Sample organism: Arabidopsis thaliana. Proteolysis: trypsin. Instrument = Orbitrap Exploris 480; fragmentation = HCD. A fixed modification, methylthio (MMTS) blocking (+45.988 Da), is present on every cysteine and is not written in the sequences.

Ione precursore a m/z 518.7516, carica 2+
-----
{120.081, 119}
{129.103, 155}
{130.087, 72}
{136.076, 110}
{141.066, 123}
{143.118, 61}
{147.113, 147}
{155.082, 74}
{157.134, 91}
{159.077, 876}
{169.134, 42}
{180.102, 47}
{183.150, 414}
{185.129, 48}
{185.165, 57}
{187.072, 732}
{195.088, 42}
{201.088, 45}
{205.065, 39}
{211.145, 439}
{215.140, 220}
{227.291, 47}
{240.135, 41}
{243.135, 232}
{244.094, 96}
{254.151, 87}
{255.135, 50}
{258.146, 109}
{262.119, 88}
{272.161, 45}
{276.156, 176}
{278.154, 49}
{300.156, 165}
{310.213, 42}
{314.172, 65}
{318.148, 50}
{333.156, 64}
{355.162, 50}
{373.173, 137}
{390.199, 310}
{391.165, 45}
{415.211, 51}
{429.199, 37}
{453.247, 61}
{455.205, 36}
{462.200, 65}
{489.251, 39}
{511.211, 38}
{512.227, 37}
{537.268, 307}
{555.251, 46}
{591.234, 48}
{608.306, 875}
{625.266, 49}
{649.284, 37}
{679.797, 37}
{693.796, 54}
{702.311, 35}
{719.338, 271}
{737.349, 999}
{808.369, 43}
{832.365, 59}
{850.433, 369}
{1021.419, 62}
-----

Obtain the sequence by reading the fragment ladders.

Neutral precursor mass: 1035.489 Da, from m/z 518.7516 at charge 2+.

In the y series, reading runs from the C-terminus and begins at water plus a proton (19.018):
y1 147.113: +128.095 = K
y2 276.156: +129.043 = E
y3 390.199: +114.043 = N
y4 537.268: +147.069 = F
y5 608.306: +71.038 = A
y6 737.349: +129.043 = E
y7 850.433: +113.084 = L/I
Subtract the last y ion from the whole peptide (MH+): 186.06 = a gap that may be W, or A + D, or E + G (this step gives no order)

b ladder (N-terminus first), start = proton (1.007):
b? 187.072: +186.065 = a gap that may be W, or A + D, or E + G (this step gives no order)
b? 300.156: +113.084 = L/I
b? 429.199: +129.043 = E

Result: [186.065]LEAFNEK, incomplete where a mass is shown. Read L as L or I.

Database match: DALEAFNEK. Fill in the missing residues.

The gap of 186.065 is DA, calculated 186.064.
Total: 1035.487 Da calculated, 1035.489 Da from the precursor.

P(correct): 99%
Peak assignments:
immonium F: 120.081
y1-H2O: 129.103
y1-NH3: 130.087
y1: 147.113
internal AL-CO: 157.134
a2: 159.077
internal AL: 185.129
b2: 187.072
internal EA: 201.088
internal LE-CO: 215.140
internal LE: 243.135
internal NE: 244.094
y2-H2O: 258.146
internal FN: 262.119
a3: 272.161
y2: 276.156
b3: 300.156
internal ALE: 314.172
internal AFN: 333.156
y3-NH3: 373.173
y3: 390.199
internal FNE: 391.165
b4: 429.199
internal EAFN: 462.200
y4: 537.268
y5: 608.306
y6-H2O: 719.338
y6: 737.349
y7: 850.433